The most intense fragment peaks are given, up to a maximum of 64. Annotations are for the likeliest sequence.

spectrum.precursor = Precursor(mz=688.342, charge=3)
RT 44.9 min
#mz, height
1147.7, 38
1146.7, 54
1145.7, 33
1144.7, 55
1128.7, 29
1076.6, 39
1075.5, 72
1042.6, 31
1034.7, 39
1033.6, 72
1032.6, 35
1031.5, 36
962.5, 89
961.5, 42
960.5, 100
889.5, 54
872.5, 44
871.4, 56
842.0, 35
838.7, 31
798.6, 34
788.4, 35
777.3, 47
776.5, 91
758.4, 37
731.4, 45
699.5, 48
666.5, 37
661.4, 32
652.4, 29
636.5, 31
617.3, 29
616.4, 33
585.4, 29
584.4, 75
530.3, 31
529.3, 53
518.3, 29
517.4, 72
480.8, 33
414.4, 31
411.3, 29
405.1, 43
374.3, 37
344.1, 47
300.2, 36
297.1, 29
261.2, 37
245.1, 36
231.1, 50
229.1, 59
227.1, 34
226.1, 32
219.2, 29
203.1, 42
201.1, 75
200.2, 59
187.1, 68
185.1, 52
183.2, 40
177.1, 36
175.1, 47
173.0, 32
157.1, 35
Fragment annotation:
y1	175.1
y4	517.4
y5	616.4
y6	776.5
y7	889.5
y9	1075.5
y15++	838.7
b8	788.4
b2 or y1-H2O	157.1
y4 iso1	518.3
y6 iso1	777.3
y9 iso1	1076.6
Candidate: GVC(+57.02)APGFVSLGEIC(+57.02)VLNDR
Estimated probability: 99%
Close rivals: none found
Mods: carbamidomethylation on C3 and carbamidomethylation on C14
Calculated monoisotopic mass: 2061.9976 Da
Explained intensity: 21%
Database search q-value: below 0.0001
Species: Nitrosopumilus maritimus
Stretches of unproven order: G1-A4, P5-V8, S9-L10, G11-E12, L16-D18

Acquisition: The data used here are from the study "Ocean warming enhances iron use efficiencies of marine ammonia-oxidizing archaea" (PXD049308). The sample under study is from Nitrosopumilus maritimus SCM1. Experimental condition: strain: SCM1; material: whole cells; medium: trace metal clean medium with 1 mM ammonia. The digestion used trypsin. Instrument used: Orbitrap Fusion. MS2 resolution: low (0.5 m/z tolerance).